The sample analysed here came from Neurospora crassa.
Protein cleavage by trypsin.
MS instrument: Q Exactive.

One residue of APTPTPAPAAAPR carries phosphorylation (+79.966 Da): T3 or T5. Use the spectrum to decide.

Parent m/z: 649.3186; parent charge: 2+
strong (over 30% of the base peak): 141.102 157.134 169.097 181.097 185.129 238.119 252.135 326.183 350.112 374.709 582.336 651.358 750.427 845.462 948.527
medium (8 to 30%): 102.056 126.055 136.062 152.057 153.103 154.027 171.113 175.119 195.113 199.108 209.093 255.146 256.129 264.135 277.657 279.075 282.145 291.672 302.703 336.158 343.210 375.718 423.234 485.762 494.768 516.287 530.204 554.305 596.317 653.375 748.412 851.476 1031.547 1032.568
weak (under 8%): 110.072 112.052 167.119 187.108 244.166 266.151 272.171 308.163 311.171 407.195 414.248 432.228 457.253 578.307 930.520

T3, not T5, is consistent with b3 at 350.112, y9 at 851.476 and y10 at 948.527. Position of the modification: T3. Written out: APT[+79.9663]PTPAPAAAPR.

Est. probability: 99%
Identified fragments:
y1 175.119
y2 272.171
y3 343.210
y4 414.248
y6 582.336
y6++ 291.672
y7 653.375
y8 750.427
y8++ 375.718
y9 851.476
y10 948.527
b2 169.097
b3 350.112
y2-NH3 255.146
y3-NH3 326.183
y10-H2O 930.520
y11-H3PO4++ 516.287
b3-H3PO4 252.135
b5-H2O 530.204
a2 141.102
int PT-CO 171.113
int PT-H2O 181.097
int PT 199.108
int PAP 266.151
int PT[+79.9663] 279.075
int APAA 311.171